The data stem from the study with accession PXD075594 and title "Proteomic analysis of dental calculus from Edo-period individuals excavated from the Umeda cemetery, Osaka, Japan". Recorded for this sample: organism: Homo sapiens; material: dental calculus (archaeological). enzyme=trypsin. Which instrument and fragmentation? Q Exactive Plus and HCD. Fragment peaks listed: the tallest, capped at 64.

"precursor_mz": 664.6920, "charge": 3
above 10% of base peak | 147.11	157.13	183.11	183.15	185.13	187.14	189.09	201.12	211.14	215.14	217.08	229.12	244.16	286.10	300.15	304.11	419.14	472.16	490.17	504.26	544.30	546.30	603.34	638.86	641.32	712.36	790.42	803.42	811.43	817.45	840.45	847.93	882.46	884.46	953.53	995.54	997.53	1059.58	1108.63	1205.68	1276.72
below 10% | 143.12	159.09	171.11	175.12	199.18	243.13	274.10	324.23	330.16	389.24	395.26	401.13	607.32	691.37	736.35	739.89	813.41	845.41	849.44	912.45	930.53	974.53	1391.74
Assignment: IAIDTSDAPLLAVAHDLEK
Confidence: 99%
Could also be: none
Calculated mass: 1991.0575 Da
Bond coverage: 16 of 18
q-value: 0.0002
Peak annotations:
* 143.12 = int AV-CO
* 147.11 = y1
* 157.13 = a2
* 171.11 = int AV
* 183.15 = int PL-CO
* 185.13 = b2
* 189.09 = int TS
* 201.12 = int ID-CO
* 211.14 = int PL
* 215.14 = int LE-CO
* 217.08 = int DT
* 229.12 = int ID
* 243.13 = int LE
* 274.10 = int SDA
* 286.10 = int DTS-H2O
* 300.15 = int AID
* 304.11 = int DTS
* 324.23 = int PLL
* 330.16 = int IDT
* 389.24 = y3
* 395.26 = int APLL
* 419.14 = int DTSD
* 504.26 = y4
* 546.30 = y10-NH3++
* 603.34 = y11++
* 638.86 = y12++
* 641.32 = y5
* 712.36 = y6
* 739.89 = y14++
* 790.42 = y15++
* 811.43 = y7
* 847.93 = y16++
* 882.46 = y8
* 995.54 = y9
* 1108.63 = y10
* 1205.68 = y11
* 1276.72 = y12
* 1391.74 = y13